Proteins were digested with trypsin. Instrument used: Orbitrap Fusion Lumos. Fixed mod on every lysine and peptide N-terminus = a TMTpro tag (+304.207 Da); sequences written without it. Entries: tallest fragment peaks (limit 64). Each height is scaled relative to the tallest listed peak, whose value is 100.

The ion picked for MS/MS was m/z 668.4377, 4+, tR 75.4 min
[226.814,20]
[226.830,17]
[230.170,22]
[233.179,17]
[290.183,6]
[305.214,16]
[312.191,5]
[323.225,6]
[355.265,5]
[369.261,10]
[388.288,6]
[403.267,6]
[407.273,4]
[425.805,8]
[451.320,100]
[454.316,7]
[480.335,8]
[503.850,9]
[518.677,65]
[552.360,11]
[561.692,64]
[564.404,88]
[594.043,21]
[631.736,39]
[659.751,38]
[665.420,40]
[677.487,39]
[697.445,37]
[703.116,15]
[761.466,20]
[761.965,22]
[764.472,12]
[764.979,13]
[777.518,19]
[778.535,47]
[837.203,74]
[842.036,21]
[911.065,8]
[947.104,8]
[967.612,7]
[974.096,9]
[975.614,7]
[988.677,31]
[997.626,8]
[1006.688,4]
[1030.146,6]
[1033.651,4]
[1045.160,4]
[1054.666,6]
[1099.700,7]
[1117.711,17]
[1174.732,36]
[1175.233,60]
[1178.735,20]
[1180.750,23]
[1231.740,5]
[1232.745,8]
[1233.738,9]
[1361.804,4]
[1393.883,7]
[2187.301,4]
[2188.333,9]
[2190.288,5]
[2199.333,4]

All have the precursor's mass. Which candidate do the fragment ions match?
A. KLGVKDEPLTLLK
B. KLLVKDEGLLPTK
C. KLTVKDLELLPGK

Answer: A

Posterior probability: 99%
Ion assignments: 451.320 = y1, 564.404 = y2, 518.677 = b6^3, 561.692 = b7^3, 778.535 = y4, 665.420 = b10^3, 631.736 = b9^3, 677.487 = y3, 988.677 = y6, 594.043 = b8^3, 842.036 = b7^2, 777.518 = b6^2, 1117.711 = y7, 305.214 = cleaved tag, 703.116 = b11^3, 369.261 = b1^2, 503.850 = b4^2, 1233.738 = y8 iso1, 480.335 = b5^3, 1232.745 = y8, 947.104 = b9^2, 425.805 = b2^2, 997.626 = b10^2, 911.065 = y11^2, 454.316 = b3^2, 967.612 = y12^2, 1099.700 = y7-18, 312.191 = PLT internal, 1045.160 = b11-18^2, 1006.688 = b4